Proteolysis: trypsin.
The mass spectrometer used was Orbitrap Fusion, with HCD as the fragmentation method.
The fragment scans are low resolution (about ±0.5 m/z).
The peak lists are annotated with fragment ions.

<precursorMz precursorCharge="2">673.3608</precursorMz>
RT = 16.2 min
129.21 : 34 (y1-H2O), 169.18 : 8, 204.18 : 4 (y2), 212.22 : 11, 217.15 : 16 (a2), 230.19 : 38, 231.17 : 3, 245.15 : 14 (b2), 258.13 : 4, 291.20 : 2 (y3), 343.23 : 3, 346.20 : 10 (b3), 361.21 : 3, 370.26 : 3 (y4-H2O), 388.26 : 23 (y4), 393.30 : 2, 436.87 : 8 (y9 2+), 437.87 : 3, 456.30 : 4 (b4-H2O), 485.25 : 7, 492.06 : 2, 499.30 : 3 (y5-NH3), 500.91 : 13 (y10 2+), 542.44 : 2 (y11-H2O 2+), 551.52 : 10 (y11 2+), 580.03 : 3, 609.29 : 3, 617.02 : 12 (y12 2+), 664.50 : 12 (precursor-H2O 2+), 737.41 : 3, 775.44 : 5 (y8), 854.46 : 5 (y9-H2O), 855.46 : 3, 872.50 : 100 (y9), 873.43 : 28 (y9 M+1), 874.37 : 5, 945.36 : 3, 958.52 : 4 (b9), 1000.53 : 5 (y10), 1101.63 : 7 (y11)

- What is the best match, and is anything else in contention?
  IMTKPGTTQPSGK
Match probability: 99%

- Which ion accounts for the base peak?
  It is y9 at m/z 872.50: the last 9 residues (PGTTQPSGK), charge 1+.

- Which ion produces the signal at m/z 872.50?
  m/z 872.50: y9, the last 9 residues (PGTTQPSGK), charge 1+.

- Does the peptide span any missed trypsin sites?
  The peptide contains none.

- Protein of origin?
  Superoxide dismutase (HKX05_01565, A0A7Y7UQB7, Sphingomonas sanguinis), residues 84 to 96 (not unique: other genes encoding it, 4).